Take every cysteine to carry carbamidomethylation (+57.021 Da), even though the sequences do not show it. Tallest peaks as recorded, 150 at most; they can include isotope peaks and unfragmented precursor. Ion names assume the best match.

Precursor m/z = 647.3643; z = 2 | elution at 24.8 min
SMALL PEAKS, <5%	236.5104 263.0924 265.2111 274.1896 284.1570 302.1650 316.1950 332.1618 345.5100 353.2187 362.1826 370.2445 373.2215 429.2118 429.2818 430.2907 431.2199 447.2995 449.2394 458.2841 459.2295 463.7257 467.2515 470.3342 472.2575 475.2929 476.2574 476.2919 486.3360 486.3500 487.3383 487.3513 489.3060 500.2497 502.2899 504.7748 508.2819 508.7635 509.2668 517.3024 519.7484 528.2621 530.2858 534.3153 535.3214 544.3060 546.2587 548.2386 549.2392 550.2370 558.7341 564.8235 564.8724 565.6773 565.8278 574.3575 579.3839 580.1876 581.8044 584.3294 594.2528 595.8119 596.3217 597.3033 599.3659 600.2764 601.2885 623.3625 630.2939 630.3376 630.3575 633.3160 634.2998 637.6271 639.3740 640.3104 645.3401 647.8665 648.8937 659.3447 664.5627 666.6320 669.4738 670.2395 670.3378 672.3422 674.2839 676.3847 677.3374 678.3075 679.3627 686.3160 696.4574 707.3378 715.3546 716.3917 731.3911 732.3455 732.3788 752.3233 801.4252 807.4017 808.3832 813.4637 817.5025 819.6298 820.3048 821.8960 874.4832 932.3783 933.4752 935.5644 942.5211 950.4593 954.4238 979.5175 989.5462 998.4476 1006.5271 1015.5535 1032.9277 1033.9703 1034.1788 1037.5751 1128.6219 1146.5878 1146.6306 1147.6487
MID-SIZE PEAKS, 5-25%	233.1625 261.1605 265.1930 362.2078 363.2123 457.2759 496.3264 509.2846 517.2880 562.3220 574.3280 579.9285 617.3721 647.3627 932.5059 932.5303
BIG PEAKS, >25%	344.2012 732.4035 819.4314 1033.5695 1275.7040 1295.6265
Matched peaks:
274.1896: y2 +VR
486.3360: y4 +VL
617.3721: y5 +M
732.4035: y6 +D
819.4314: y7 +S
932.5303: y8 +L
1033.5695: y9 +T
517.2880: y9++
1146.6306: y10 +L
261.1605: b2 +FL
362.2078: b3 +T
475.2929: b4 +L
562.3220: b5 +S
677.3374: b6 +D
808.3832: b7 +M
370.2445: y3-NH3
801.4252: y7-H2O
1015.5535: y9-H2O
508.2819: y9-H2O++
1128.6219: y10-H2O
564.8235: y10-H2O++
344.2012: b3-H2O
457.2759: b4-H2O
544.3060: b5-H2O
659.3447: b6-H2O
233.1625: a2
647.3627: prec++
459.2295: internal DMVL
476.2919: b4 M+1
647.8665: prec++ M+1
Possible identities:
1. FLTLSDMVLVR 99%
PTMs: none; Error: -1.7 ppm; Intensity explained: 49%; Bond coverage: 8 of 10; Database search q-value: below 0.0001; Protein match: Alpha-2-macroglobulin domain protein (Amuc_1565, B2ULJ9); Position in protein: 570-580; Residues whose order the peaks leave open: V8-L9, V10-R11

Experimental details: Sample organism: Akkermansia muciniphila ATCC BAA-835. Sample conditions: strain: ATCC BAA-835; treatment: monoculture; medium: BHI base medium; material: cell pellet; time: 24 h. Enzyme: trypsin. Instrument for these spectra: timsTOF Pro.